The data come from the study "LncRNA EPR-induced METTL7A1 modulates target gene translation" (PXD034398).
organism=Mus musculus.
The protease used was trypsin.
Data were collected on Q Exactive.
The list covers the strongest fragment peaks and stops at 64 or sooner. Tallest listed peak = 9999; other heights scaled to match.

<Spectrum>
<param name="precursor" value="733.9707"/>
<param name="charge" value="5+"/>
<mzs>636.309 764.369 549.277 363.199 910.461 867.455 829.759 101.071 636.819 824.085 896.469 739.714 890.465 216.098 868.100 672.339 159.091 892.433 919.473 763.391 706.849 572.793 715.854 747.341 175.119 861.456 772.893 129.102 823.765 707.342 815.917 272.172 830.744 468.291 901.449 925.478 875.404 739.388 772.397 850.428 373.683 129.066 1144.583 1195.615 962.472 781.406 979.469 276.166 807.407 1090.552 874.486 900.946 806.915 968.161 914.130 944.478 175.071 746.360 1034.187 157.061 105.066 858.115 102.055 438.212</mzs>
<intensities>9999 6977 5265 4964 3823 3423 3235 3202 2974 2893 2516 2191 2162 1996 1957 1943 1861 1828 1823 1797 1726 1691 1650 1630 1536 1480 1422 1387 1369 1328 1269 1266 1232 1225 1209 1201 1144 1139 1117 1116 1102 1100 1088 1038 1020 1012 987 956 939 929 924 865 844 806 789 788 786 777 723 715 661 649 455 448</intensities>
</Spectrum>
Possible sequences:
1) RTPLPSEEPHQASLSSTLQRPSSLSSQQSWSTR: 0.99
Modifications: none
Formula: C154H249N49O55
Calculated mass: 3664.8194 Da
Precursor mass error: -0.6 ppm
Intensity explained: 79%
Precursor neutral mass: 3664.817 Da
Residues the ladder does not order: R1-L4, P5-E7, P9-H10, S16-R20, P21-S23
Interpreted peaks:
101.071 → imm(Q)
102.055 → imm(E)
157.061 → int(SS-H2O)
159.091 → imm(W)
175.071 → int(SS)
175.119 → y1
216.098 → int(SQ)
276.166 → y2
363.199 → y3
373.683 → y6-H2O²⁺
438.212 → y7-NH3²⁺
468.291 → b4
549.277 → y4
572.793 → b10²⁺
636.309 → y5
636.819 → b11²⁺
672.339 → b12²⁺
706.849 → b13-H2O²⁺
707.342 → b13-NH3²⁺
715.854 → b13²⁺
739.388 → b20³⁺
746.360 → y6-H2O
747.341 → y6-NH3
763.391 → b14-H2O²⁺
764.369 → y6
772.397 → b14²⁺
772.893 → b14²⁺ M+1
806.915 → b15-H2O²⁺
807.407 → b15-NH3²⁺
815.917 → b15²⁺
829.759 → b23³⁺
850.428 → b16-H2O²⁺
867.455 → b24³⁺
875.404 → y7-NH3
892.433 → y7
896.469 → b25³⁺
900.946 → b17-H2O²⁺
901.449 → b17-NH3²⁺
910.461 → b8
919.473 → y25³⁺
925.478 → b26³⁺
962.472 → y26³⁺
968.161 → b27³⁺
979.469 → y8
1144.583 → b10